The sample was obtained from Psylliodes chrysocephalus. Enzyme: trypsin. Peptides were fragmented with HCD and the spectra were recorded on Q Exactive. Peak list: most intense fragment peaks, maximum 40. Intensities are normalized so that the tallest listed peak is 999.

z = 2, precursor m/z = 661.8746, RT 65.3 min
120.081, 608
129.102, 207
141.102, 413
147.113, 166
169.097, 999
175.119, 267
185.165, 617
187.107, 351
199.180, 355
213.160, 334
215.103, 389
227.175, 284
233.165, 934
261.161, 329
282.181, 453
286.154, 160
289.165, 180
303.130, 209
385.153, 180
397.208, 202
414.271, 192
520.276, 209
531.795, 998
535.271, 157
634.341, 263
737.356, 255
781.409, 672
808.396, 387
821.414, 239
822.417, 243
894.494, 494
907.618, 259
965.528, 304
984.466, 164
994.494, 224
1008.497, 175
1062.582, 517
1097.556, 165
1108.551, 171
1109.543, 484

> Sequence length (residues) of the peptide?
12 residues long.

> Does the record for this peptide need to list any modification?
The answer is no.

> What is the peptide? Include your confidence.
LFPAIFVEATSK
How sure: near certain, 99%
Other contenders: none close

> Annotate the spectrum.
531.795 -> y10^2+, 233.165 -> a2, 781.409 -> y7, 120.081 -> Imm-F, 1062.582 -> y10, 894.494 -> y8, 282.181 -> int(PAI), 261.161 -> b2, 965.528 -> y9, 634.341 -> y6, 129.102 -> y1-H2O, 147.113 -> y1, 535.271 -> y5

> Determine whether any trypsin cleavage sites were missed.
None.

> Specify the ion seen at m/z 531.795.
m/z 531.795 = y10^2+; the last 10 residues (PAIFVEATSK), charge 2+.

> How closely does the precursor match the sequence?
The error is +4.9 ppm relative to the theoretical m/z of 661.8714.